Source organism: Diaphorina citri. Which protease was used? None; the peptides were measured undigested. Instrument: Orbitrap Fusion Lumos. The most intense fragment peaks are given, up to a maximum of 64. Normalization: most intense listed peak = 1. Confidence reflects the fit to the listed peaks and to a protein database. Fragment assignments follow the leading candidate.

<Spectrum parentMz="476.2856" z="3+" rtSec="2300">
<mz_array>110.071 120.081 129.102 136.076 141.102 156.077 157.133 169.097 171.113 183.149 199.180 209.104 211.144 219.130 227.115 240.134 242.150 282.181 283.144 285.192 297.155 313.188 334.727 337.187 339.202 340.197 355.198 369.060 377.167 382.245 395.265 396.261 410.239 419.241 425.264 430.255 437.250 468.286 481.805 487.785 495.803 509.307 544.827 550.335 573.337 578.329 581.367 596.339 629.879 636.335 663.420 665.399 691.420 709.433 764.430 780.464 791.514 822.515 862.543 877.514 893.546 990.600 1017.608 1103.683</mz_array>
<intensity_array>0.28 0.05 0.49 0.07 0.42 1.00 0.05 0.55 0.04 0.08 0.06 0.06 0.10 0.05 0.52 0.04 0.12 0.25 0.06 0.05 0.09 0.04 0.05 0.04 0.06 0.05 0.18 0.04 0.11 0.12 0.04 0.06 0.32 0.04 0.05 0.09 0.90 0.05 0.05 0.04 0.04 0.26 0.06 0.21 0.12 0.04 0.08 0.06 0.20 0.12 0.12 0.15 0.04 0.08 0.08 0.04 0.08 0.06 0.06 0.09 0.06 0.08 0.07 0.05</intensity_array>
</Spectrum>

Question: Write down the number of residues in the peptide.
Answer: 14 amino acid residues.

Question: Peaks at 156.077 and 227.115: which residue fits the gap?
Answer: Observed difference: 71.038. Matching residue: alanine (A). Residue mass: 71.037.

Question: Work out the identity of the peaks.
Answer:
| m/z | ion |
|---|---|
| 110.071 | immonium H |
| 141.102 | a2 |
| 156.077 | y1 |
| 169.097 | b2 |
| 171.113 | int. LG |
| 183.149 | int. IP-CO |
| 209.104 | y2-H2O |
| 211.144 | int. IP |
| 219.130 | y4 2+ |
| 227.115 | y2 |
| 242.150 | int. ALG |
| 282.181 | b3 |
| 313.188 | int. ALGA |
| 337.187 | int. PEK-H2O |
| 339.202 | b4 |
| 340.197 | y3 |
| 355.198 | int. PEK |
| 382.245 | a5 |
| 395.265 | int. IPIA |
| 396.261 | y7 2+ |
| 410.239 | b5 |
| 419.241 | y4-H2O |
| 430.255 | b9-H2O 2+ |
| 437.250 | y4 |
| 495.803 | b10 2+ |
| 509.307 | y9 2+ |
| 544.827 | y10 2+ |
| 550.335 | y5 |
| 573.337 | y11 2+ |
| 581.367 | int. PEKLI |
| 629.879 | y12 2+ |
| 636.335 | b7 |
| 663.420 | y6 |
| 665.399 | y13 2+ |
| 764.430 | b8 |
| 791.514 | y7 |
| 877.514 | b9 |
| 990.600 | b10 |
| 1017.608 | y9 |

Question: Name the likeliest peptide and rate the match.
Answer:
  PALGAPEKLIPIAH	confident

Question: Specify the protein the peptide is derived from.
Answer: Alpha-crystallin B chain (LOC103518597, A0A1S4EMS5), residues 181 to 194; the same sequence is also encoded elsewhere (other genes: 1).

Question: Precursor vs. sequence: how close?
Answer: +0.4 ppm, based on a calculated m/z of 476.2854.

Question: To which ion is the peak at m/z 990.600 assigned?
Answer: The peak at m/z 990.600 is assigned to b10, which represents the first 10 residues (PALGAPEKLI), charge 1+.

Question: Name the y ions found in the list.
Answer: y1, y2, y3, y4, y5, y6, y7, y9, y10, y11, y12 and y13.